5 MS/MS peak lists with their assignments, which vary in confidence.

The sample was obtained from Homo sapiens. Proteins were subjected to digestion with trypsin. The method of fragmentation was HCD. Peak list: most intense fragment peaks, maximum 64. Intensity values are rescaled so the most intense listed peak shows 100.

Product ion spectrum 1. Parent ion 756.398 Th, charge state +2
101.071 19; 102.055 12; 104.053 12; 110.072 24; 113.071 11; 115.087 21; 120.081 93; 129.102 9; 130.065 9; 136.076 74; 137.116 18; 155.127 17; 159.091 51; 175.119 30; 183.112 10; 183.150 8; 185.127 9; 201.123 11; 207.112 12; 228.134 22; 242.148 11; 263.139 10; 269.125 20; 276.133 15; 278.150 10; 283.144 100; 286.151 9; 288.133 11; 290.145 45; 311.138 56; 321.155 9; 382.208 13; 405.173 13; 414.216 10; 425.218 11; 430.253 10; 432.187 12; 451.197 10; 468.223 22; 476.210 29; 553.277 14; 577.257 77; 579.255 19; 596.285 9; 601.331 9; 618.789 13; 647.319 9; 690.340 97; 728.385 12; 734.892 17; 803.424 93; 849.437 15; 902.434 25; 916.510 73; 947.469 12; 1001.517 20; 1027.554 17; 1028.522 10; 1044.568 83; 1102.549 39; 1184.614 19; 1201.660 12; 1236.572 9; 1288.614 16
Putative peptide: FYR[+0.9840]QLLLTADDR
Assignment confidence: near certain
Alternatives: none close
Intensity explained: 61%
Protein match: Fructose-bisphosphate aldolase A (ALDOA, P04075)
Measured neutral mass: 1510.781 Da
Peak labels: 101.071: imm Q, 120.081: imm F, 136.076: imm Y, 175.119: y1, 242.148: int(QL), 283.144: a2, 286.151: int(R[+0.9840]Q), 290.145: y2, 311.138: b2, 321.155: int(YR[+0.9840]), 405.173: y3, 451.197: b3-NH3, 468.223: b3, 476.210: y4, 577.257: y5, 579.255: b4-NH3, 596.285: b4, 601.331: y10^2, 690.340: y6, 803.424: y7, 916.510: y8, 1044.568: y9, 1201.660: y10

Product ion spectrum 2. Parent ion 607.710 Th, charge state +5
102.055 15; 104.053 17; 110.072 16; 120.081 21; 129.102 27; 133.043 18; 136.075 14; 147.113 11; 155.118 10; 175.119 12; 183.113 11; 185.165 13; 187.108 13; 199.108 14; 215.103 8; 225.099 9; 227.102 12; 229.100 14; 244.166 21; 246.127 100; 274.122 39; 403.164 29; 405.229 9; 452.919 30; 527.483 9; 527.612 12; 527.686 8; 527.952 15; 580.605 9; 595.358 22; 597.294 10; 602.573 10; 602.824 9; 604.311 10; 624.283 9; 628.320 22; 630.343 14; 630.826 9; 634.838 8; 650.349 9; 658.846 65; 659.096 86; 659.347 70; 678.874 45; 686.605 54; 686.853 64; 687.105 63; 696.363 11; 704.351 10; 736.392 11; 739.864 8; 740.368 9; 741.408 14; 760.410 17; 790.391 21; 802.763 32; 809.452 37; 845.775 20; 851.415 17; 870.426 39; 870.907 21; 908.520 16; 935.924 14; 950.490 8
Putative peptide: C[+57.0215]LEPEGAAELRLDSHPC[+57.0215]LEVTAAALRR
Assignment confidence: very likely
Alternatives: none close
Intensity explained: 28%
Protein match: Aminopeptidase B (RNPEP, Q9H4A4)
Measured neutral mass: 3033.514 Da
Peak labels: 102.055: imm E, 110.072: imm H, 133.043: a1, 175.119: y1, 246.127: a2, 274.122: b2, 403.164: b3, 452.919: y12^3, 527.612: y14^3, 604.311: p-NH3^5, 630.343: y11^2, 678.874: y12^2, 736.392: y19^3, 802.763: y22^3, 845.775: y23^3

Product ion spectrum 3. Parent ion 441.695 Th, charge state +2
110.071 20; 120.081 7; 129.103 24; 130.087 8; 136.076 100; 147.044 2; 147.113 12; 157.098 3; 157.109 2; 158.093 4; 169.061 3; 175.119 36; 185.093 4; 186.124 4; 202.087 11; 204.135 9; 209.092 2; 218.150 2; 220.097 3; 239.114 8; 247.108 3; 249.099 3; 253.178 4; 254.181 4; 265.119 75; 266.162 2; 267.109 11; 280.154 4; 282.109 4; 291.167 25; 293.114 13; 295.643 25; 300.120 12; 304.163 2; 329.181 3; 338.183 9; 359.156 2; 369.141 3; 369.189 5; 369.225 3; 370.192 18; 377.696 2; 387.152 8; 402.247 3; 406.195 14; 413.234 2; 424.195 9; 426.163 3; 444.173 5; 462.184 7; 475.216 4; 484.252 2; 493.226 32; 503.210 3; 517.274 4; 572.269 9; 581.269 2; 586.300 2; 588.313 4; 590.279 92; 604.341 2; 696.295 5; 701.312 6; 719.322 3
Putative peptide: YEPSDSGK
Assignment confidence: near certain
Alternatives: none close
Intensity explained: 68%
Protein match: 1-phosphatidylinositol 4,5-bisphosphate phosphodiesterase delta-4 (PLCD4, Q9BRC7)
Measured neutral mass: 881.375 Da
Peak labels: 129.103: y1-H2O, 130.087: y1-NH3, 136.076: imm Y, 147.113: y1, 157.098: int(PS-CO), 185.093: int(PS), 186.124: y2-H2O, 204.135: y2, 265.119: a2, 282.109: int(PSD-H2O), 291.167: y3, 293.114: b2, 295.643: y6^2, 300.120: int(PSD), 387.152: int(PSDS), 406.195: y4, 444.173: int(PSDSG), 475.216: y5-H2O, 493.226: y5, 572.269: y6-H2O, 590.279: y6, 701.312: y7-H2O, 719.322: y7

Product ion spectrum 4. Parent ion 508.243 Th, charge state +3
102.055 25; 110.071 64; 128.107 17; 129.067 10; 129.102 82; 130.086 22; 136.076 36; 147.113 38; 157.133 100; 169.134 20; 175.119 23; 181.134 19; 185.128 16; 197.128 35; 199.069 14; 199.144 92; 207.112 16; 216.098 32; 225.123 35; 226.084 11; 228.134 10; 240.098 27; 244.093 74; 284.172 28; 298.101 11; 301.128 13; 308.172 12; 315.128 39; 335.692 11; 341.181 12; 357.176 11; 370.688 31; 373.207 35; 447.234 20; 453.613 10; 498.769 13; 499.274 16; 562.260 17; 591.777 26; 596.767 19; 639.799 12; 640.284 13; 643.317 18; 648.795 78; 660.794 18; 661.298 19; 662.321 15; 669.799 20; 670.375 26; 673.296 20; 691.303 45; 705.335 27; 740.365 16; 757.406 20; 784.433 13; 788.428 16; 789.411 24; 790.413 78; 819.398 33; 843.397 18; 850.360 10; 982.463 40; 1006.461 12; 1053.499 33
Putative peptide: [+42.0106]-AINEAYKEDYHK
Assignment confidence: near certain
Alternatives: none close
Intensity explained: 45%
Protein match: Annexin A6 (ANXA6, P08133)
Measured neutral mass: 1521.707 Da
Peak labels: 102.055: imm E, 110.071: imm H, 129.102: y1-H2O, 130.086: y1-NH3, 136.076: imm Y, 147.113: y1, 199.144: a2, 284.172: y2, 315.128: int(NEA), 341.181: b3, 357.176: int(INE), 447.234: y3, 562.260: y4, 591.777: y9^2, 640.284: y10-NH3^2, 648.795: y10^2, 673.296: y5-H2O, 691.303: y5, 705.335: y11^2, 819.398: y6, 982.463: y7, 1053.499: y8

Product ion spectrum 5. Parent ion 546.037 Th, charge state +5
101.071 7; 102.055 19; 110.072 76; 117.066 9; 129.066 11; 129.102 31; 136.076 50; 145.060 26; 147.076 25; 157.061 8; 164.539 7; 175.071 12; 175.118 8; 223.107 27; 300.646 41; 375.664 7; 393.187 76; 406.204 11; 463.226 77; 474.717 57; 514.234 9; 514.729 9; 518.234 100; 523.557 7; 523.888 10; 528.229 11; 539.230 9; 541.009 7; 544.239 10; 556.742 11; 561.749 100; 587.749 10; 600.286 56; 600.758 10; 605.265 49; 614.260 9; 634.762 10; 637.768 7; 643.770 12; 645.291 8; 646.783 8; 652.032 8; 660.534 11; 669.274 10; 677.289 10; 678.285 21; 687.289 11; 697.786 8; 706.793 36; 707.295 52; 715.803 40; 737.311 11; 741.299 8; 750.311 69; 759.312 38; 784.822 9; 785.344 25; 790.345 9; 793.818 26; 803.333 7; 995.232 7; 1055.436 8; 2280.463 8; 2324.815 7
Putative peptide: SGQ[+0.9840]SSRGEQHGSSSGSSSSYGQHGSGSR
Assignment confidence: likely
Alternatives: SGQSSRGEQ[+0.9840]HGSSSGSSSSYGQHGSGSR, long shot
The doubt is over which residue is modified.
Protein match: Hornerin (HRNR, Q86YZ3)
Measured neutral mass: 2725.149 Da
Peak labels for the first candidate: 101.071: imm Q, 102.055: imm E, 110.072: imm H, 117.066: a2, 136.076: imm Y, 145.060: b2, 147.076: int(SS-CO), 157.061: int(SS-H2O), 175.071: int(SS), 175.118: y1, 223.107: y5-H2O^2, 300.646: y6^2, 393.187: y8^2, 406.204: y4, 463.226: y5, 474.717: y9^2, 518.234: y10^2, 528.229: b10^2, 556.742: b11^2, 561.749: y11^2, 600.286: y6, 605.265: y12^2, 634.762: b13-H2O^2, 643.770: b13^2, 677.289: y14^2, 678.285: b14-H2O^2, 687.289: b14^2, 706.793: b15-H2O^2, 707.295: b15-NH3^2, 715.803: b15^2, 750.311: b16-H2O^2, 759.312: b16^2, 793.818: b17-H2O^2, 803.333: b25^3, 1055.436: b10